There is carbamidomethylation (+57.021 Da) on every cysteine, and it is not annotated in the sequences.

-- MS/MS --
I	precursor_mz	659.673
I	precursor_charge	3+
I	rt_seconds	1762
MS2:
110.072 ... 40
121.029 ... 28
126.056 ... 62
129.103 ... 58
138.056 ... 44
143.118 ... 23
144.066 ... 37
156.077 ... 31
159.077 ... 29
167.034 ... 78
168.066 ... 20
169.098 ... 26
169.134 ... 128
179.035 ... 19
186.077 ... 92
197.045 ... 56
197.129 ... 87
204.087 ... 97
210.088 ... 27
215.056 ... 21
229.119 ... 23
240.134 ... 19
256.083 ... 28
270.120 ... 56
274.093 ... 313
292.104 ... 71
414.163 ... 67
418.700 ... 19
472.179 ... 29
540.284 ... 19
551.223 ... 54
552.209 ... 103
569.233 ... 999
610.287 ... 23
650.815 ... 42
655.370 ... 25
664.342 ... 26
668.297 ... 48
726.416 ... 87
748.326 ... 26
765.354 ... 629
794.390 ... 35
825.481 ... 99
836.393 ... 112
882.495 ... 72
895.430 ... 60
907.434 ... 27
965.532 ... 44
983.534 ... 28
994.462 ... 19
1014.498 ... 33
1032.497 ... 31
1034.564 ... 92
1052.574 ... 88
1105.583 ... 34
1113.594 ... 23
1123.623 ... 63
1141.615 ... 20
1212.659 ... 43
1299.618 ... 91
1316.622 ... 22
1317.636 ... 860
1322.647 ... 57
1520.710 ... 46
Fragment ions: 156.077 = y1 +H, 270.120 = y2 +N, 472.179 = y4 +SD, 569.233 = y5 +P, 668.297 = y6 +V, 765.354 = y7 +P, 836.393 = y8 +A, 418.700 = y8^2, 907.434 = y9 +A, 994.462 = y10 +S, 1322.647 = y14, 229.119 = b2 +VE, 726.416 = b7, 825.481 = b8 +V, 1141.615 = b12, 1212.659 = b13 +A, 551.223 = y5-18, 552.209 = y5-17, 748.326 = y7-17, 1052.574 = b11-18, 1123.623 = b12-18, 159.077 = internal-GT, 169.098 = internal-AP, 169.134 = internal-PV-28, 197.129 = internal-PV, 240.134 = internal-AAP, 414.163 = internal-PSDN, 610.287 = internal-PVPSDN, 110.072 = imm H
Candidate sequences:
1. VEKVQAAVGTSAAPVPSDNH	very high
Modified residues: none | Chemical formula: C84H137N25O30 | Monoisotopic mass: 1975.9963 Da | Intensity explained: 53% | Backbone bonds with an ion: 13 of 19 | Protein match: Apolipoprotein E (APOE, P02649) | Protein's organism: Homo sapiens

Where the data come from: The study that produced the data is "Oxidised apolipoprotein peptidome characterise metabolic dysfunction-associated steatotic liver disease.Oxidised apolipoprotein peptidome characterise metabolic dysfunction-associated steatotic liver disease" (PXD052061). The sample is from Homo sapiens. Proteolytic digestion was not part of the sample preparation. Instrument for these spectra: Q Exactive.